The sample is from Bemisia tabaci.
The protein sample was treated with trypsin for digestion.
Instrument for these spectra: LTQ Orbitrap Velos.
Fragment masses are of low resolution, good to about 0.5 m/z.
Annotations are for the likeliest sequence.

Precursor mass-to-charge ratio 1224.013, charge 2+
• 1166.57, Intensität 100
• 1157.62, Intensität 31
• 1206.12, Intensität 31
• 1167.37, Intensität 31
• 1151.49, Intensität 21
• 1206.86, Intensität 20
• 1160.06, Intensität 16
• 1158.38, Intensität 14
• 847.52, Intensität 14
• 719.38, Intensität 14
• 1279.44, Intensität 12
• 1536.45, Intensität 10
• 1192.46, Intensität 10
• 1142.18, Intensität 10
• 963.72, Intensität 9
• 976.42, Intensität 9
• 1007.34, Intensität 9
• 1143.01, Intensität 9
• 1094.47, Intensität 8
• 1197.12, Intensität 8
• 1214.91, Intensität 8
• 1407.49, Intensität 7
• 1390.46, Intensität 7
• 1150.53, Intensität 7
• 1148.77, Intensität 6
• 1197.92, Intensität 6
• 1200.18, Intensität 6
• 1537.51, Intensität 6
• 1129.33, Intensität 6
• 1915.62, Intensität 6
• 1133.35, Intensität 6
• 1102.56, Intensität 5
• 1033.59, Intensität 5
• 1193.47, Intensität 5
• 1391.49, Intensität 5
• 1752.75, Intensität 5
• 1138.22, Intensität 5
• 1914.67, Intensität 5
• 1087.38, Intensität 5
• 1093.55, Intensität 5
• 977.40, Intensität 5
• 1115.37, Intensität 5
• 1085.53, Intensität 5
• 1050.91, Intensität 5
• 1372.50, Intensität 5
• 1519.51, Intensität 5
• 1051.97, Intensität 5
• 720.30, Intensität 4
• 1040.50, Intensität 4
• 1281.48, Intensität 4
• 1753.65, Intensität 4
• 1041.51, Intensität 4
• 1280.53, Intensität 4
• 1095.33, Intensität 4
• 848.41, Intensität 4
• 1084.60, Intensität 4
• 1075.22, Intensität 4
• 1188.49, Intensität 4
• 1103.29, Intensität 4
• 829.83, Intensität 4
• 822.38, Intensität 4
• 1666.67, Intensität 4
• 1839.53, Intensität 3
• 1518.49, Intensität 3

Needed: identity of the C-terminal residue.
K = lysine.

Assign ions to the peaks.
719.38 (y6); 847.52 (y7 +K); 976.42 (y8 +E); 1192.46 (y10 +SE); 1279.44 (y11 +S); 1407.49 (y12 +Q); 1536.45 (y13 +E); 1752.75 (y15 +SE); 963.72 (y17^2 +SS); 1007.34 (y18^2 +S); 1050.91 (y19^2 +S); 1094.47 (y20^2 +S); 1166.57 (y22^2 +GS); 1914.67 (b19); 1087.38 (y9-H2O); 1390.46 (y12-NH3); 1518.49 (y13-H2O); 1519.51 (y13-NH3); 1157.62 (y22-H2O^2); 1214.91 (prec-H2O^2); 720.30 (y6+i); 848.41 (y7+i); 977.40 (y8+i); 1193.47 (y10+i); 1280.53 (y11+i); 1391.49 (y12-NH3+i); 1537.51 (y13+i); 1753.65 (y15+i); 1915.62 (b19+i)

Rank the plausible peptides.
#1 DGSSSSSSSEEQSSEEKGEEKEK (0.99)

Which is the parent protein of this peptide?
Heat shock 70 kDa protein cognate 5 (BEMITA_LOCUS1721, A0A9P0C5N3), residues 665 to 687 (other genes whose proteins hold it: 1).

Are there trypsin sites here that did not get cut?
The peptide has 2, after K17 and K21.

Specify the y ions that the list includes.
y6, y7, y8, y10, y11, y12, y13, y15, y17, y18, y19, y20 and y22.

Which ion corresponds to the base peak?
m/z 1166.57 corresponds to y22^2, i.e. the last 22 residues (GSSSSSSSEEQSSEEKGEEKEK), charge 2+.